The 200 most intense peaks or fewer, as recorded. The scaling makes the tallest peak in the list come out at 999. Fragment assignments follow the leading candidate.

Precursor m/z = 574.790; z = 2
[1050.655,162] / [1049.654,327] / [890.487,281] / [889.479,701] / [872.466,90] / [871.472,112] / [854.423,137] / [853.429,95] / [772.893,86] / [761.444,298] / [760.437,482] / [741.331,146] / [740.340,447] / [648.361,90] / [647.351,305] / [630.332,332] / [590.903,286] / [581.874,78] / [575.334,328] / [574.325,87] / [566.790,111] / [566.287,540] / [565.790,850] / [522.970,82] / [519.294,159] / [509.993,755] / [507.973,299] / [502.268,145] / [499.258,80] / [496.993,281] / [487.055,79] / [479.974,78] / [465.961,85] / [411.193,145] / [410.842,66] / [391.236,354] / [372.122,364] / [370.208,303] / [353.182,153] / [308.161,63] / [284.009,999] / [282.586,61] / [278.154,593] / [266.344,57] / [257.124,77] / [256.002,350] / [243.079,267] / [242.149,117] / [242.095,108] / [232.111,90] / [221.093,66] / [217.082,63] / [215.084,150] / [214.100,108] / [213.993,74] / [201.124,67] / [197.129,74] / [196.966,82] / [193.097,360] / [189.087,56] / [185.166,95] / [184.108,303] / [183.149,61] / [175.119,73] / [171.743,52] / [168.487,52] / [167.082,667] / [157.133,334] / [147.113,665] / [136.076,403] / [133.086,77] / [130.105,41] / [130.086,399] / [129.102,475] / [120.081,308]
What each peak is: 147.11 y1+ | 278.15 y2+ | 391.24 y3+ | 519.29 y4+ | 647.35 y5+ | 760.44 y6+ | 889.48 y7+ | 129.10 y1-H2O+ | 130.09 y1-NH3+ | 502.27 y4-NH3+ | 630.33 y5-NH3+ | 871.47 y7-H2O+ | 242.10 b2-H2O+ | 243.08 b2-NH3+ | 372.12 b3-NH3+ | 740.34 b6-H2O+ | 853.43 b7-H2O+ | 232.11 a2+ | 565.79 prec-H2O++ | 242.15 internal LQ | 257.12 internal QQ | 370.21 internal LQQ | 130.11 y1-H2O+ isotope | 566.29 prec-H2O++ isotope | 566.79 prec-H2O++ 2nd isotope | 761.44 y6+ isotope | 890.49 y7+ isotope
Rank 1: QMELQQIMK
How sure: 0.90
Not ruled out: -
Calculated mass: 1147.5730 Da
Explained intensity: 49%
Bonds covered: 7 of 8

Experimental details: Sample species: Homo sapiens. The peptide ions were fragmented by HCD.